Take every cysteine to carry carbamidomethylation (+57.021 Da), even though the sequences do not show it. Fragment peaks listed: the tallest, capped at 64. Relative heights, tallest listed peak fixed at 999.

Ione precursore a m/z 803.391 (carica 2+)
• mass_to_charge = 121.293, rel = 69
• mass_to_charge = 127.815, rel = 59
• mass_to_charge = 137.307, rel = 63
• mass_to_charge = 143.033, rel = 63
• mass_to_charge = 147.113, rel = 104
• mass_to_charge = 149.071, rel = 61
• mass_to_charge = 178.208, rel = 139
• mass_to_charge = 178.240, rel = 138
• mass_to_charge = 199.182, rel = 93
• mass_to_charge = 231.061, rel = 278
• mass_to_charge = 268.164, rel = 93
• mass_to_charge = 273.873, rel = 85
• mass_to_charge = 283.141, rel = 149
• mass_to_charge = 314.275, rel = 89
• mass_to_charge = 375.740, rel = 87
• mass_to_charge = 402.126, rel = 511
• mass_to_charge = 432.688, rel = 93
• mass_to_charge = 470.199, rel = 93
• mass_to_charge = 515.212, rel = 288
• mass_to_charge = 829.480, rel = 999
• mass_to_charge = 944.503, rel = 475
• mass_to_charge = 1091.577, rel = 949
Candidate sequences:
1. DDGNIFDPANLSSLK, 90%
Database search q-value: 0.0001
Source protein: Cap-specific mRNA (nucleoside-2'-O-)-methyltransferase 1 (LOC113498702, A0A7E5W1W8)
Position in protein: 403-417
Species: Trichoplusia ni
Neutral mass: 1604.767 Da
Fragment annotation:
147.113,y1
231.061,b2
283.141,internal-PAN
402.126,b4
515.212,b5
829.480,y8
944.503,y9
1091.577,y10

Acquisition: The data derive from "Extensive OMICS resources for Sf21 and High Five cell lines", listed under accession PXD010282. The study covers Spodoptera frugiperda and Trichoplusia ni. The sample: strain: High Five; material: cells; extract: tryptic peptides, high pH reversed-phase prefractionated; method: MaxQuant Andromeda peak list, HCD FTMS. Digested with trypsin. Charge deconvolution was applied to those fragments whose charge was readable.